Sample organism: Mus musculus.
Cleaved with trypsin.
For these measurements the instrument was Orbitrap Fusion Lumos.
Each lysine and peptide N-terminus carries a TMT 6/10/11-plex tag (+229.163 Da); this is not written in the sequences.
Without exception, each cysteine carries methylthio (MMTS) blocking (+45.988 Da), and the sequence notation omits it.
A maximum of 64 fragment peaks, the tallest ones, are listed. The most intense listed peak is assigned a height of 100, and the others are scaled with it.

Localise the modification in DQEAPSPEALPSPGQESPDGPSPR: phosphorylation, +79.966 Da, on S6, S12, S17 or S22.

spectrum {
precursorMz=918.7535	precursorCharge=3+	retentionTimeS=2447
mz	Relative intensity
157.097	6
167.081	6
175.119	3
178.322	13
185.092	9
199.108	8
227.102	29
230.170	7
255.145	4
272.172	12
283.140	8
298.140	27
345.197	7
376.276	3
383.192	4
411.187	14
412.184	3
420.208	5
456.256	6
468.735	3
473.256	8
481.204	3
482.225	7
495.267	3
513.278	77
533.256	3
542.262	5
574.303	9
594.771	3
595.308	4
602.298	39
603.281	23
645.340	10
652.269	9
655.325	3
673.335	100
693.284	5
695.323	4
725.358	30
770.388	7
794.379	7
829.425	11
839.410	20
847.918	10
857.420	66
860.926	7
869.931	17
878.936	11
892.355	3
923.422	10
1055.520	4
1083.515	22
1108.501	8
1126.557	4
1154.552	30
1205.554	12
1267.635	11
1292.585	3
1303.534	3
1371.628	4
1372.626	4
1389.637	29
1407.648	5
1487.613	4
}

Site: S17. Peptide: DQEAPSPEALPSPGQES[Phospho]PDGPSPR. Supporting ion data: y12 2+ at 652.269, y8 at 892.355 and y12 at 1303.534. Fit: S17, not S12. Modification at S17 explains y4 at 456.256, y5 at 513.278 and y7 at 725.358; modification at S22 does not. For b6 at 857.420, b8 at 1083.515 and b9 at 1154.552, S17 gives a match and placement on S6 gives none.

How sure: 99%
Annotation: 157.097 internal-PS-CO | 167.081 internal-PS-H2O | 175.119 y1 | 185.092 internal-PS | 199.108 internal-PE-CO | 227.102 internal-PE | 230.170 cleaved tag | 255.145 y2-NH3 | 272.172 y2 | 283.140 internal-PGQ | 298.140 internal-EAP | 345.197 b1 | 411.187 internal-PSPE | 412.184 internal-PGQE | 456.256 y4 | 473.256 b2 | 482.225 internal-PSPEA | 495.267 y5-H2O | 513.278 y5 | 574.303 a3 | 595.308 internal-PSPEAL | 602.298 b3 | 603.281 y12-H3PO4 2+ | 645.340 a4 | 652.269 y12 2+ | 655.325 b4-H2O | 673.335 b4 | 695.323 y14-H3PO4 2+ | 725.358 y7 | 770.388 b5 | 794.379 y8-H3PO4 | 829.425 a6 | 839.410 b6-H2O | 857.420 b6 | 892.355 y8 | 923.422 y9-H3PO4 | 1055.520 a8 | 1083.515 b8 | 1108.501 y11-H3PO4 | 1126.557 a9 | 1154.552 b9 | 1267.635 b10 | 1292.585 y13-H3PO4 | 1303.534 y12 | 1389.637 y14-H3PO4 | 1487.613 y14